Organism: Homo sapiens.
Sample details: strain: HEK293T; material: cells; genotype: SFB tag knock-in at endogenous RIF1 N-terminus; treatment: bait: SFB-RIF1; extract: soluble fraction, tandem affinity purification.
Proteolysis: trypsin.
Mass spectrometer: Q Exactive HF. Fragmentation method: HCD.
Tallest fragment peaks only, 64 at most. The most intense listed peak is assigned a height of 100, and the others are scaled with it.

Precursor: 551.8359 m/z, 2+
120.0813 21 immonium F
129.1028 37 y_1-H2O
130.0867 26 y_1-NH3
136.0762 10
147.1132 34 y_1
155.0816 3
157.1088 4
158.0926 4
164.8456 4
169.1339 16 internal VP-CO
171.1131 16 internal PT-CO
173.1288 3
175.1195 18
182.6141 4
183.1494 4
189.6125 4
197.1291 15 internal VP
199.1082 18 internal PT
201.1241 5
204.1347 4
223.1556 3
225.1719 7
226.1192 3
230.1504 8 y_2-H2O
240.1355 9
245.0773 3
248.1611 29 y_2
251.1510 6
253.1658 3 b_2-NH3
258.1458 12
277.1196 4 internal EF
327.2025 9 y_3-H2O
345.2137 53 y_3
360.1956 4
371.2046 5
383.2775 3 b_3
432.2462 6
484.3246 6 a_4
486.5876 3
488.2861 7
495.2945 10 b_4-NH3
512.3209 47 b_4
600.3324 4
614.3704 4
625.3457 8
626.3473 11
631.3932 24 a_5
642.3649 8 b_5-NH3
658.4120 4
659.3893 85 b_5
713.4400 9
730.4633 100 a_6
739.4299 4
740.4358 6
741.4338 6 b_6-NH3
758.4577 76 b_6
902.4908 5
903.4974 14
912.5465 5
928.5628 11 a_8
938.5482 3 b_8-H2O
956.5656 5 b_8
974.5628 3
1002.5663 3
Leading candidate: RIIEFVPTK - 0.99
Mods: none | Monoisotopic mass: 1101.6546 Da | Precursor mass error: +2.4 ppm | Explained intensity: 76% | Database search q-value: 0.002 | From protein: Acetyl-CoA carboxylase 1 (ACACA, Q13085) | Residues: 1921-1929 | Measured neutral mass: 1101.657 Da | Order taken from the database: R1-I3